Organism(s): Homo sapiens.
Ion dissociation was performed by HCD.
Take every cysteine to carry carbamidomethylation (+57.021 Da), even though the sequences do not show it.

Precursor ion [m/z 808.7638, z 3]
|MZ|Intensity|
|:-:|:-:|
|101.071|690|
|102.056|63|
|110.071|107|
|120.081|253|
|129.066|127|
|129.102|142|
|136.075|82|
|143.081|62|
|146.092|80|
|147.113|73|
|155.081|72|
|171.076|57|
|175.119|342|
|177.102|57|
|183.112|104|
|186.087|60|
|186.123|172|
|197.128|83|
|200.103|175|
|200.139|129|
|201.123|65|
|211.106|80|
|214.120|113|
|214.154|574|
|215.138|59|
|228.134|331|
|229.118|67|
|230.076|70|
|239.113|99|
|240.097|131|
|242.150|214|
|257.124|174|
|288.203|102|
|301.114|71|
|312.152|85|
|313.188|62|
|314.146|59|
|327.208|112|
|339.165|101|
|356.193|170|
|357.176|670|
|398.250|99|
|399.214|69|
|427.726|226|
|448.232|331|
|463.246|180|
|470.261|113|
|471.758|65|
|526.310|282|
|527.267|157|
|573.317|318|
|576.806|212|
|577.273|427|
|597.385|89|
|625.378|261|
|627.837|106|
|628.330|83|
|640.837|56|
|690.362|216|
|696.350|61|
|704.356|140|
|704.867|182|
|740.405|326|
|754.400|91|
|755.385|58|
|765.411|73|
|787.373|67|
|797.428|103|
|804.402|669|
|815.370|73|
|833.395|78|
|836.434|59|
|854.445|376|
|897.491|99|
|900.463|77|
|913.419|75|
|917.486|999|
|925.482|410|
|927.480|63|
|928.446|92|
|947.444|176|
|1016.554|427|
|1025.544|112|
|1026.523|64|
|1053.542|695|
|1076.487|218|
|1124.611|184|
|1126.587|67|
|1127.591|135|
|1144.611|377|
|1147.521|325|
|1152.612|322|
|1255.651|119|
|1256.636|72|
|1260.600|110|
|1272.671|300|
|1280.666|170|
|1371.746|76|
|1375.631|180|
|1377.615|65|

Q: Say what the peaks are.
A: 175.119 -> y1 | 288.203 -> y2 | 448.232 -> y3 | 577.273 -> y4 | 690.362 -> y5 | 804.402 -> y6 | 917.486 -> y7 | 1016.554 -> y8 | 1144.611 -> y9 | 1272.671 -> y10 | 1371.746 -> y11 | 900.463 -> y16++ | 398.250 -> b4 | 526.310 -> b5 | 625.378 -> b6 | 313.188 -> b6++ | 740.405 -> b7 | 797.428 -> b8 | 399.214 -> b8++ | 854.445 -> b9 | 427.726 -> b9++ | 925.482 -> b10 | 463.246 -> b10++ | 1053.542 -> b11 | 1152.612 -> b12 | 576.806 -> b12++ | 1280.666 -> b13 | 640.837 -> b13++ | 704.867 -> b14++ | 754.400 -> b15++ | 787.373 -> y6-NH3 | 1127.591 -> y9-NH3 | 1255.651 -> y10-NH3 | 627.837 -> y10-H2O++ | 628.330 -> y10-NH3++ | 120.081 -> b2-NH3++ | 836.434 -> b9-H2O | 696.350 -> b14-NH3++ | 597.385 -> a6 | 897.491 -> a10 | 1025.544 -> a11 | 1124.611 -> a12 | 129.066 -> GA internal | 143.081 -> AA internal | 186.087 -> GGA internal | 200.103 -> AQ internal | 200.139 -> QV-CO internal | 228.134 -> QV internal | 230.076 -> DGG internal | 242.150 -> VAA internal | 257.124 -> QQ internal | 301.114 -> DGGA internal | 314.146 -> GGAQ internal | 339.165 -> NIE-H2O internal | 356.193 -> QVQ internal | 357.176 -> NIE internal | 470.261 -> LNIE internal | 101.071 -> imm Q | 102.056 -> imm E

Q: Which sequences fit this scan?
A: RVAAQVDGGAQVQQVLNIECLR
Estimated confidence: 0.99
Other candidates: none

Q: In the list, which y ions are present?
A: y1, y2, y3, y4, y5, y6, y7, y8, y9, y10, y11 and y16.

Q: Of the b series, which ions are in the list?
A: b4, b5, b6, b7, b8, b9, b10, b11, b12, b13, b14 and b15.

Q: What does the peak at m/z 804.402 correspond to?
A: Identity of m/z 804.402: y6 - the last 6 residues (NIECLR), charge 1+.

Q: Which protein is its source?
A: AP-2 complex subunit alpha-1 (AP2A1, O95782), residues 811 to 832.